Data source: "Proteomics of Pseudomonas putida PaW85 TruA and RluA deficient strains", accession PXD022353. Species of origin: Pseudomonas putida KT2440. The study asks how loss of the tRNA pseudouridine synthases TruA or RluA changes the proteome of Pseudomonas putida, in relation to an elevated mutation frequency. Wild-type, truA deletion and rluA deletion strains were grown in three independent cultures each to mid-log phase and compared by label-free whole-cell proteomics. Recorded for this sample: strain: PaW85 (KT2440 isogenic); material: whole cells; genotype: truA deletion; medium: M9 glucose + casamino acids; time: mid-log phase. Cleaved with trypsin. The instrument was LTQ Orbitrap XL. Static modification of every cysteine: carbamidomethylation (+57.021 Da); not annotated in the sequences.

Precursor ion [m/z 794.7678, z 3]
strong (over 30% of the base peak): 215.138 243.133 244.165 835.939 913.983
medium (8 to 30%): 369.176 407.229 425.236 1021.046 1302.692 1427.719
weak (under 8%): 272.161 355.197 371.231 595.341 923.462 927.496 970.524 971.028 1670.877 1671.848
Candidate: EIVTLGVPGVDPNKAVGTYVEPK
Confidence in the match: 0.90
Modifications: none; Error: -1.1 ppm; Intensity explained: 90%; Cleavages seen: 7 of 22; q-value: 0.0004; Protein: tRNA uridine(34) hydroxylase (trhO, Q88M17); Location: 95-117
Assignments:
mz,ion
835.939,y16++
215.138,a2
244.165,y2
913.983,y18++
243.133,b2
369.176,int PGVD
425.236,b4-H2O
1302.692,y12
1021.046,y20++
971.028,y19++ isotope
1670.877,y16
970.524,y19++
272.161,int TLG
355.197,y3-H2O
595.341,b6-H2O
371.231,int VTLG